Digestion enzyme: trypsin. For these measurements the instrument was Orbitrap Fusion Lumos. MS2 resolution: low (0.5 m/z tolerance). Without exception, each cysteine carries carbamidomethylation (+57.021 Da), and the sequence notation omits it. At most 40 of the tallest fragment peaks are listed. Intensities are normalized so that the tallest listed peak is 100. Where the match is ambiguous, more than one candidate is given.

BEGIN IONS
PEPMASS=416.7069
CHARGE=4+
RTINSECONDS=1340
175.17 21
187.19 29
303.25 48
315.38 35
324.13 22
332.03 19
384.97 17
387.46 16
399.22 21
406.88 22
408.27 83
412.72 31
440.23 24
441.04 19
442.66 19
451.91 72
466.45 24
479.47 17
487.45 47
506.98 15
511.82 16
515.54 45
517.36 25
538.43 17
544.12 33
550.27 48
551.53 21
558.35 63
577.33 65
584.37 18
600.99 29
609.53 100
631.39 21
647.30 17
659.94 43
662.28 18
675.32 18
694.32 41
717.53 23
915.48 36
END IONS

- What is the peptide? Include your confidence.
  TEDTGMRVEQVDKR (99%)

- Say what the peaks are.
  609.53: y10^2
303.25: y2
515.54: y8^2
659.94: y11^2
517.36: y4
717.53: y12^2
406.88: y10^3
175.17: y1

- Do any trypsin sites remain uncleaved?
  2: after R7 and K13.

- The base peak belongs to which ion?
  At m/z 609.53 the ion is y10^2, which denotes the last 10 residues (GMRVEQVDKR), charge 2+.

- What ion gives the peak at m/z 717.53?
  m/z 717.53 is y12^2: the last 12 residues (DTGMRVEQVDKR), charge 2+.

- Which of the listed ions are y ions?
  y1, y2, y4, y8, y10, y11 and y12.